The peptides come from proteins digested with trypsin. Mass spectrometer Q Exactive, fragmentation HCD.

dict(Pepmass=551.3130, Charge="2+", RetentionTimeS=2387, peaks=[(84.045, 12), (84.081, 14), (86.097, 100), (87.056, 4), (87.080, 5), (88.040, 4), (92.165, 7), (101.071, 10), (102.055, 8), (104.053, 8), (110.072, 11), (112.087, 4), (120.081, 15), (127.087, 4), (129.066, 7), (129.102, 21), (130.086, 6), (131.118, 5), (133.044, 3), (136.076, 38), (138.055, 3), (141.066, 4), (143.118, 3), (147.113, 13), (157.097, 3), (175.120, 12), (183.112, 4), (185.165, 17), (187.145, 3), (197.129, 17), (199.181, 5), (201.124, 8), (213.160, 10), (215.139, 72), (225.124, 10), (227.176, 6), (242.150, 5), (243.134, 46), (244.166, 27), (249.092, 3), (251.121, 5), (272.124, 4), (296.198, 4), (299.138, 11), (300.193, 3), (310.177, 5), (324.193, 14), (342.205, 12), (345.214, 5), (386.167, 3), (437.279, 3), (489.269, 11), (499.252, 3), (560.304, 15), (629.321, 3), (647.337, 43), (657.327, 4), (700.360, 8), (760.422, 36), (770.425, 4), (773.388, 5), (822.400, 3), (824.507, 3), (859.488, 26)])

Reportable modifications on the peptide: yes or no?
Nope.

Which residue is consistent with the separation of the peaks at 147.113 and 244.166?
Delta = 97.053; match: proline (P) (residue mass 97.053).

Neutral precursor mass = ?
1100.611 Da. Working: subtract the proton mass 1.00728 from the m/z, then multiply by 2.

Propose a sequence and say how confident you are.
EIVLSAGSTPK (almost certain)

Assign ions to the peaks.
E-H2O immonium (84.045), K-NH3 immonium (84.081), L/I immonium (86.097), AG-CO internal (101.071), a1 (102.055), AG internal (129.066), y1-H2O (129.102), y1-NH3 (130.086), y1 (147.113), LS-H2O internal (183.112), IV-CO internal (185.165), LS internal (201.124), IV internal (213.160), a2 (215.139), b2-H2O (225.124), b2 (243.134), y2 (244.166), VLS internal (300.193), b3-H2O (324.193), b3 (342.205), y3 (345.214), b4-H2O (437.279), y5 (489.269), y6 (560.304), y7-H2O (629.321), y7 (647.337), y8 (760.422), y9 (859.488)

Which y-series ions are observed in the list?
y1, y2, y3, y5, y6, y7, y8 and y9.